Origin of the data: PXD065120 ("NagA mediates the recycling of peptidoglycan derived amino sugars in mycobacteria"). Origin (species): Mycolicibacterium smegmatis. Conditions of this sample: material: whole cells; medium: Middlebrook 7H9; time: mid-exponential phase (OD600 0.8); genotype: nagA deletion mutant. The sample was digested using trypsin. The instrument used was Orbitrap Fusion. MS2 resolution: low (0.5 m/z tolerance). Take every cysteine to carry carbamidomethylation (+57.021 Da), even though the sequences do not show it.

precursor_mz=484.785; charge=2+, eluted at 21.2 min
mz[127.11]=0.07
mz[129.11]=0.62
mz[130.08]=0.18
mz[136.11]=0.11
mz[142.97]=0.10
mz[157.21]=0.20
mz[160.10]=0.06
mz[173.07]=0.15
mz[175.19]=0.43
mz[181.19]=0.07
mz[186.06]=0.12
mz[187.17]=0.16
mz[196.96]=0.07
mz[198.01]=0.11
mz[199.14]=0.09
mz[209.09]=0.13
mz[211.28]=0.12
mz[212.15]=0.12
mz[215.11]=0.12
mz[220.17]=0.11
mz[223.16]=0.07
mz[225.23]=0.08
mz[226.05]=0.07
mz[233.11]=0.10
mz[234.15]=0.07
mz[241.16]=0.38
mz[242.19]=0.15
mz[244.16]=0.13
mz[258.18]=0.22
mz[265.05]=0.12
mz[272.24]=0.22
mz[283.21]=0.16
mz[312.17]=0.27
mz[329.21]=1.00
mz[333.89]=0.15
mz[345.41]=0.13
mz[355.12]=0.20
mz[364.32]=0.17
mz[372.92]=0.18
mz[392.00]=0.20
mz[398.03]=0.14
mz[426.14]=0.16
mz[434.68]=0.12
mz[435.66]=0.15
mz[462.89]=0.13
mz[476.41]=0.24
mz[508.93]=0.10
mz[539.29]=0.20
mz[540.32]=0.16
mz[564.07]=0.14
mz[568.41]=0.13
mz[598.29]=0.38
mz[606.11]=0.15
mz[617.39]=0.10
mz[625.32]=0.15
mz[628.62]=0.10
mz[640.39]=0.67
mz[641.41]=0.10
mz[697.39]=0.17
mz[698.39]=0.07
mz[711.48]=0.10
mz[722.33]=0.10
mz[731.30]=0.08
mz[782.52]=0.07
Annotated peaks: 129.11: a2, 157.21: b2, 175.19: y1, 244.16: a3, 272.24: b3, 329.21: y3, 640.39: b6, 641.41: b6 iso1, 697.39: y6, 698.39: y6 iso1
Possible identities: {"VGDRLVPGR": "95%"}
Molecular formula: C41H73N15O12
Monoisotopic mass: 967.5563 Da
Bonds covered: 4 of 8
Protein: Rifampin ADP-ribosyl transferase (MSMEI_1186, I7FXR4)
Residues: 26-34
Order taken from the database: V1-G2, R4-V6, P7-G8